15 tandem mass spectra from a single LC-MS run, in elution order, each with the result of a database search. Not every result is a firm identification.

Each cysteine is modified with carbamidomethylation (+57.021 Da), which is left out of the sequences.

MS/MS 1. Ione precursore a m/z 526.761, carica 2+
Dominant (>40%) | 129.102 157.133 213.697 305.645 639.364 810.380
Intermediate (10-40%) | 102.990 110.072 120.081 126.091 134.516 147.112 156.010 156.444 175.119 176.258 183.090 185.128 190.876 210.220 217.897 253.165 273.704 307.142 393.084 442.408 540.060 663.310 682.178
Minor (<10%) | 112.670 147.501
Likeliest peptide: AK[Acetyl]FENLCK isolated at M+1 (probable, 90%)
Organism: Mus musculus
Precursor neutral mass: 1051.507 Da (M+1 peak)
Order not fixed by the main ion series: A1-K2, E4-L6
Ion assignments: 120.081 -> imm(F); 126.091 -> imm(K(ac)-NH3); 129.102 -> y1-H2O; 147.112 -> y1; 307.142 -> y2; 663.310 -> y5; 810.380 -> y6

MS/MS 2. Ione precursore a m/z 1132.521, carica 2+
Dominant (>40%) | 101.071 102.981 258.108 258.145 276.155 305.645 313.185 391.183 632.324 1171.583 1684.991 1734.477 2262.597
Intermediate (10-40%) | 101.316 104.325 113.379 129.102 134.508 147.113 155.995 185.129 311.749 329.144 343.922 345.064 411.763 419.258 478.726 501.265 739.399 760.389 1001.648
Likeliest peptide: LAQESTMDVENDK[Acetyl]QQLDEK isolated at M+1 (probable, 90%)
Organism: Mus musculus
Precursor neutral mass: 2263.027 Da (M+1 peak)
Order not fixed by the main ion series: L1-A2, E4-K13, Q15-L16
Ion assignments: 101.071 -> imm(Q); 129.102 -> y1-H2O; 147.113 -> y1; 185.129 -> b2; 258.145 -> y2-H2O; 276.155 -> y2; 313.185 -> b3; 329.144 -> AQE internal; 391.183 -> y3; 632.324 -> y5; 760.389 -> y6

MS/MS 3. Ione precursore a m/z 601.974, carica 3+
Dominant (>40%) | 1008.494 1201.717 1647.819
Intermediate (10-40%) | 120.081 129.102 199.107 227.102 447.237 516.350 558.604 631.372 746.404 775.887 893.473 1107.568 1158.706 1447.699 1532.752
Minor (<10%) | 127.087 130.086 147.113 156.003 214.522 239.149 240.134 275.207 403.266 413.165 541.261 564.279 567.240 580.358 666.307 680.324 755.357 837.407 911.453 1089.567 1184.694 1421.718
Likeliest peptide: IPEGEK[Acetyl]VDFDDIQKK isolated at M+1 (probable, 90%); alternatively [Acetyl]-IPEGEKVDFDDIQKK isolated at M+1 (unlikely, 5%)
Organism: Mus musculus
Precursor neutral mass: 1802.900 Da (M+1 peak)
Order not fixed by the main ion series: I1-K6
Ion assignments (top candidate): 120.081 -> imm(F); 129.102 -> y1-H2O; 130.086 -> y1-NH3; 147.113 -> y1; 275.207 -> y2; 403.266 -> y3; 413.165 -> PEGE internal; 447.237 -> y7(2+); 516.350 -> y4; 631.372 -> y5; 746.404 -> y6; 893.473 -> y7; 1008.494 -> y8; 1089.567 -> y9-H2O; 1107.568 -> y9

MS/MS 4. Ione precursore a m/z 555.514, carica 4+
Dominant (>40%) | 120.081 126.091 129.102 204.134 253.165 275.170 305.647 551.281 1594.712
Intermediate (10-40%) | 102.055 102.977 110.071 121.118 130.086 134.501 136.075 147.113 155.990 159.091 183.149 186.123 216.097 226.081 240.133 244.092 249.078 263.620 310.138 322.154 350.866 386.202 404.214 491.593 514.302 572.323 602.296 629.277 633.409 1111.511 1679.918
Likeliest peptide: NEKPLTSDDHCSLK[Acetyl]FEAGK isolated at M+1 (possible, 60%); alternatively NEK[Acetyl]PLTSDDHCSLKFEAGK isolated at M+1 (unlikely, 30%)
Organism: Mus musculus
Precursor neutral mass: 2218.027 Da (M+1 peak)
Ion assignments (top candidate): 102.055 -> imm(E); 110.071 -> imm(H); 120.081 -> imm(F); 126.091 -> imm(K(ac)-NH3); 129.102 -> y1-H2O; 130.086 -> y1-NH3; 147.113 -> y1; 186.123 -> y2-H2O; 204.134 -> y2; 216.097 -> a2; 226.081 -> b2-H2O; 244.092 -> b2; 275.170 -> y3; 386.202 -> y4-H2O; 404.214 -> y4; 551.281 -> y5; 629.277 -> PLTSDD internal

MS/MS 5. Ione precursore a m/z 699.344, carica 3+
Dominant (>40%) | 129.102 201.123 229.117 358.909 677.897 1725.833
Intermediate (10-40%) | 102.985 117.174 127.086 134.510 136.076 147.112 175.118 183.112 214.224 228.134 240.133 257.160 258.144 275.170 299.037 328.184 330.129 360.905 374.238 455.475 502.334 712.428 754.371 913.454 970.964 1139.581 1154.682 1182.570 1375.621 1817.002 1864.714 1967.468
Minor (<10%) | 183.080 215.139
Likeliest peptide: IDVAEEEK[Acetyl]YDMEVKVQK isolated at M+1 (probable, 90%)
Organism: Mus musculus
Precursor neutral mass: 2095.010 Da (M+1 peak)
Order not fixed by the main ion series: I1-D2, A4-K8, Y9-V13
Ion assignments: 129.102 -> y1-H2O; 136.076 -> imm(Y); 147.112 -> y1; 201.123 -> a2; 229.117 -> b2; 257.160 -> y2-H2O; 258.144 -> y2-NH3; 275.170 -> y2; 328.184 -> b3; 330.129 -> AEE internal; 374.238 -> y3; 502.334 -> y4; 712.428 -> y6-H2O; 1139.581 -> y9

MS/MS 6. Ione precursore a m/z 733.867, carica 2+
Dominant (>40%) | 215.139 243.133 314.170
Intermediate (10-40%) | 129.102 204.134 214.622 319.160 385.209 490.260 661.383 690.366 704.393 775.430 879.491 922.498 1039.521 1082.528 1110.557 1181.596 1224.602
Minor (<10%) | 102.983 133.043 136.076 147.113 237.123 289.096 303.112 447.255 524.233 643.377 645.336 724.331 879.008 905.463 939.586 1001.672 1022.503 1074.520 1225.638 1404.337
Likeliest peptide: IEAACFATIK[Carbamyl]DGK (probable, 90%)
Organism: Mus musculus
Precursor neutral mass: 1465.719 Da
Order not fixed by the main ion series: I1-E2, T8-I9
Ion assignments: 129.102 -> y1-H2O; 133.043 -> imm(C(cam)); 147.113 -> y1; 204.134 -> y2; 215.139 -> a2; 243.133 -> b2; 303.112 -> AAC internal; 314.170 -> b3; 319.160 -> y3; 385.209 -> b4; 490.260 -> y4; 704.393 -> y6; 775.430 -> y7; 905.463 -> y8-NH3; 922.498 -> y8; 1082.528 -> y9; 1224.602 -> y11

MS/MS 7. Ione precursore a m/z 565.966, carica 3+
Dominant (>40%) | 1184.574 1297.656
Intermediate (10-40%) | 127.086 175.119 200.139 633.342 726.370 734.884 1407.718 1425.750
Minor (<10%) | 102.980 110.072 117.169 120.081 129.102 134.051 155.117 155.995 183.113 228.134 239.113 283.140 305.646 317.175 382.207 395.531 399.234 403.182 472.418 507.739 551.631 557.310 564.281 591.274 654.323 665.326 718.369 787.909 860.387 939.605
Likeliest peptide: NLK[Acetyl]LGIHEDSTNRR isolated at M+1 (confident, 99%)
Organism: Mus musculus
Precursor neutral mass: 1694.876 Da (M+1 peak)
Order not fixed by the main ion series: N1-L2, H7-D9, S10-R13
Ion assignments: 110.072 -> imm(H); 175.119 -> y1; 200.139 -> a2; 228.134 -> b2; 317.175 -> y5(2+); 507.739 -> y8(2+); 564.281 -> y9(2+); 633.342 -> y5; 860.387 -> y7-NH3; 1184.574 -> y10; 1297.656 -> y11

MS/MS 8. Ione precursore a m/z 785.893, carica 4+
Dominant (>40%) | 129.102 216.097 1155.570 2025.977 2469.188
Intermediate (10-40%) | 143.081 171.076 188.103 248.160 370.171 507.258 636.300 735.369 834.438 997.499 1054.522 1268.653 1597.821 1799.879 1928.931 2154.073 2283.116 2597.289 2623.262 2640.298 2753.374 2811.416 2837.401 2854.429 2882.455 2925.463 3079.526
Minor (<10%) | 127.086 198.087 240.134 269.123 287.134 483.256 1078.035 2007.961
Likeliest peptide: NTATIK[Acetyl]WEKPESDGGSKITGYVVEMQTK isolated at M+1 (likely, 70%); alternatively NTATIKWEK[Acetyl]PESDGGSKITGYVVEMQTK isolated at M+1 (unlikely, 25%)
Organism: Mus musculus
Precursor neutral mass: 3139.543 Da (M+1 peak)
Ion assignments (top candidate): 129.102 -> y1-H2O; 188.103 -> a2; 198.087 -> b2-H2O; 216.097 -> b2; 248.160 -> y2; 269.123 -> b3-H2O; 287.134 -> b3; 370.171 -> b4-H2O; 483.256 -> b5-H2O; 507.258 -> y4; 636.300 -> y5; 735.369 -> y6; 834.438 -> y7; 997.499 -> y8; 1054.522 -> y9; 1155.570 -> y10; 1268.653 -> y11; 1597.821 -> y15; 1799.879 -> y17; 1928.931 -> y18; 2007.961 -> y19-H2O; 2025.977 -> y19; 2154.073 -> y20; 2283.116 -> y21; 2469.188 -> y22

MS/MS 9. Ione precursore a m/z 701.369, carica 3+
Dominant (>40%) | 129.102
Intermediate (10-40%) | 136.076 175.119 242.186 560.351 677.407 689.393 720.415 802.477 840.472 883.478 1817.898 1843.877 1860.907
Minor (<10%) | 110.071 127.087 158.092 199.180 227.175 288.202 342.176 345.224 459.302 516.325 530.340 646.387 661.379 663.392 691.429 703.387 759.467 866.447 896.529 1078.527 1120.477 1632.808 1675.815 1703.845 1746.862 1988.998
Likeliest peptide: IKNAYEESLDHLETLK[Carbamyl]R (probable, 85%)
Organism: Mus musculus
Precursor neutral mass: 2101.085 Da
Order not fixed by the main ion series: Y5-H11, L15-K16
Ion assignments: 110.071 -> imm(H); 136.076 -> imm(Y); 158.092 -> y1-NH3; 175.119 -> y1; 242.186 -> b2; 459.302 -> y3; 560.351 -> y4; 689.393 -> y5; 802.477 -> y6; 1675.815 -> y13; 1746.862 -> y14; 1843.877 -> y15-NH3; 1860.907 -> y15; 1988.998 -> y16

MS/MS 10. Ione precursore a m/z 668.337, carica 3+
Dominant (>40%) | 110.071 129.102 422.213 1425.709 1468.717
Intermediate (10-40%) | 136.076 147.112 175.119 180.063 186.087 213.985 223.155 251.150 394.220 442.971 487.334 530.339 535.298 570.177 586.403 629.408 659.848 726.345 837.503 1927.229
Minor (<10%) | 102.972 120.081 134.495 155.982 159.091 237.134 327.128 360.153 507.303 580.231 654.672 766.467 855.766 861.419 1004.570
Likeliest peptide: ANVHIPNDMMNHVLAK[Carbamyl]R (likely, 70%)
Precursor neutral mass: 2001.989 Da
Ion assignments: 110.071 -> imm(H); 175.119 -> y1; 186.087 -> b2; 223.155 -> HI-CO internal; 237.134 -> VH internal; 251.150 -> HI internal; 327.128 -> PND internal; 394.220 -> a4; 422.213 -> b4; 507.303 -> a5; 530.339 -> y4; 535.298 -> b5; 629.408 -> y5; 726.345 -> y12-NH3(2+); 766.467 -> y6; 861.419 -> b8; 1468.717 -> y12

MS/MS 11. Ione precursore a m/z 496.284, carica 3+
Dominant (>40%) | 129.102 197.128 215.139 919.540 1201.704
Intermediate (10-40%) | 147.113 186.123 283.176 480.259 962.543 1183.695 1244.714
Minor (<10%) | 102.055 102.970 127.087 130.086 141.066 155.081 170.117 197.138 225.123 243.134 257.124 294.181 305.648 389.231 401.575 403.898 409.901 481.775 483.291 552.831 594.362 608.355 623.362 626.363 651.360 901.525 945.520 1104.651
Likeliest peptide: ELPGK[Acetyl]PTIKWFK isolated at M+1 (confident, 99%)
Organism: Mus musculus
Precursor neutral mass: 1485.830 Da (M+1 peak)
Order not fixed by the main ion series: E1-L2, P3-K5, P6-I8
Ion assignments: 102.055 -> a1; 129.102 -> y1-H2O; 130.086 -> y1-NH3; 147.113 -> y1; 215.139 -> a2; 225.123 -> b2-H2O; 243.134 -> b2; 294.181 -> y2; 480.259 -> y3; 608.355 -> y4; 626.363 -> PTIKW internal; 901.525 -> y7-H2O; 919.540 -> y7

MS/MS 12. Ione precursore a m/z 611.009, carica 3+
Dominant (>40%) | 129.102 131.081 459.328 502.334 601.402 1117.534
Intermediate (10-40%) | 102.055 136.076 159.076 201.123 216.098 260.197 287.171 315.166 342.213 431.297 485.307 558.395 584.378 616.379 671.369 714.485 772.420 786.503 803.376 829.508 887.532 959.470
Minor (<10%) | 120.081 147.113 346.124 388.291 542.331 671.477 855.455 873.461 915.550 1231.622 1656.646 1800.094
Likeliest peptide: SAGVKVETTEDLVAK[Carbamyl]LK (probable, 90%)
Organism: Mus musculus
Precursor neutral mass: 1830.005 Da
Order not fixed by the main ion series: S1-A2, K5-V6
Ion assignments: 102.055 -> imm(E); 129.102 -> y1-H2O; 131.081 -> a2; 147.113 -> y1; 159.076 -> b2; 216.098 -> b3; 260.197 -> y2; 287.171 -> a4; 315.166 -> b4; 342.213 -> VAK[Carbamyl] internal; 346.124 -> TED internal; 431.297 -> y3; 485.307 -> y4-NH3; 502.334 -> y4; 542.331 -> b6; 584.378 -> y5-NH3; 601.402 -> y5; 671.369 -> b7; 714.485 -> y6; 772.420 -> b8; 829.508 -> y7; 855.455 -> b9-H2O; 873.461 -> b9; 1117.534 -> b11

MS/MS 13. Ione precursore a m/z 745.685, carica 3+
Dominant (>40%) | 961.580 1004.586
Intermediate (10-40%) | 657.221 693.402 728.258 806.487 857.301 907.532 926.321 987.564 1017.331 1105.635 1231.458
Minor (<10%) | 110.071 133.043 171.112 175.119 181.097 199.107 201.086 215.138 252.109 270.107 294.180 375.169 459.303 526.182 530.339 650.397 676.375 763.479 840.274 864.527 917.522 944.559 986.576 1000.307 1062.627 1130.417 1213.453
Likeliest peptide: HNNCMAECLTPTIYAK[Carbamyl]LR (probable, 90%)
Organism: Mus musculus
Precursor neutral mass: 2234.033 Da
Order not fixed by the main ion series: H1-N2, N3-C4, K16-L17
Ion assignments: 110.071 -> imm(H); 133.043 -> imm(C(cam)); 171.112 -> TP-CO internal; 175.119 -> y1; 181.097 -> TP-H2O internal; 199.107 -> TP internal; 201.086 -> AE internal; 215.138 -> LT internal; 252.109 -> b2; 375.169 -> CLT internal; 459.303 -> y3; 526.182 -> b4; 530.339 -> y4; 657.221 -> b5; 676.375 -> y5-NH3; 693.402 -> y5; 728.258 -> b6; 806.487 -> y6; 840.274 -> b7-NH3; 857.301 -> b7; 907.532 -> y7; 986.576 -> y8-H2O; 987.564 -> y8-NH3; 1000.307 -> b8-NH3; 1004.586 -> y8; 1017.331 -> b8; 1105.635 -> y9; 1130.417 -> b9; 1213.453 -> b10-H2O; 1231.458 -> b10

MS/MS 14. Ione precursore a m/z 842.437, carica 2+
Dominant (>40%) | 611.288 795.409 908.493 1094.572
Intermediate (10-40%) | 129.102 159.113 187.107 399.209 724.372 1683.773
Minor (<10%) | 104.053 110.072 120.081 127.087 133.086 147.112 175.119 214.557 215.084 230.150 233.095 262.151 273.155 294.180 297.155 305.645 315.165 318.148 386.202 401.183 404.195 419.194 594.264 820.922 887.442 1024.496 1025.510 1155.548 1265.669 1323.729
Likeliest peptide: SVMTK[Acetyl]WLAIPDHSR isolated at M+1 (confident, 99%)
Organism: Mus musculus
Precursor neutral mass: 1682.859 Da (M+1 peak)
Order not fixed by the main ion series: S1-V2, P10-D11
Ion assignments: 104.053 -> imm(M); 110.072 -> imm(H); 159.113 -> a2; 175.119 -> y1; 187.107 -> b2; 215.084 -> MT-H2O internal; 233.095 -> MT internal; 262.151 -> y2; 318.148 -> b3; 399.209 -> y3; 401.183 -> b4-H2O; 419.194 -> b4; 594.264 -> y5-NH3; 611.288 -> y5; 724.372 -> y6; 795.409 -> y7; 908.493 -> y8; 1094.572 -> y9

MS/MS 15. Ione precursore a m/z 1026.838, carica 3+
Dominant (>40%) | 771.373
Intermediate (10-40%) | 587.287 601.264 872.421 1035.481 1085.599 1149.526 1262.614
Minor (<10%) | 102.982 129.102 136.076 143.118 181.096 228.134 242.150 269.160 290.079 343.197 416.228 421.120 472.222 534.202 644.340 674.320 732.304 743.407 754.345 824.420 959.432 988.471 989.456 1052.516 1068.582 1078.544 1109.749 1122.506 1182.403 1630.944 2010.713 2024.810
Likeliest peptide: AGLTPK[Acetyl]FIDVPTLCEMLNYTPSPSNNR isolated at M+1 (probable, 90%)
Organism: Mus musculus
Precursor neutral mass: 3077.492 Da (M+1 peak)
Order not fixed by the main ion series: A1-L3, P5-M16, P23-R27
Ion assignments: 136.076 -> imm(Y); 143.118 -> imm(K(ac)); 228.134 -> LN internal; 242.150 -> b3; 290.079 -> CE internal; 343.197 -> b4; 421.120 -> CEM internal; 472.222 -> y4-H2O; 534.202 -> LCEM internal; 587.287 -> y5; 601.264 -> PTLCE internal; 674.320 -> y6; 732.304 -> PTLCEM internal; 754.345 -> y7-NH3; 771.373 -> y7; 872.421 -> y8; 1035.481 -> y9; 1149.526 -> y10; 1262.614 -> y11

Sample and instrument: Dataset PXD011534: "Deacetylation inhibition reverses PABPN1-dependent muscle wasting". The specimen is from Mus musculus. Muscle protein reduced (DTT), alkylated (IAA), trypsin-digested; acetyl-lysine peptides enriched with PTMScan immunoaffinity beads, C18 cleanup; one-hour gradient on Q Exactive HF, technical duplicates. The sample: genotype: PABPN1 knockdown (shRNA); extract: acetyl-lysine peptide enrichment. The enzyme used for digestion was trypsin.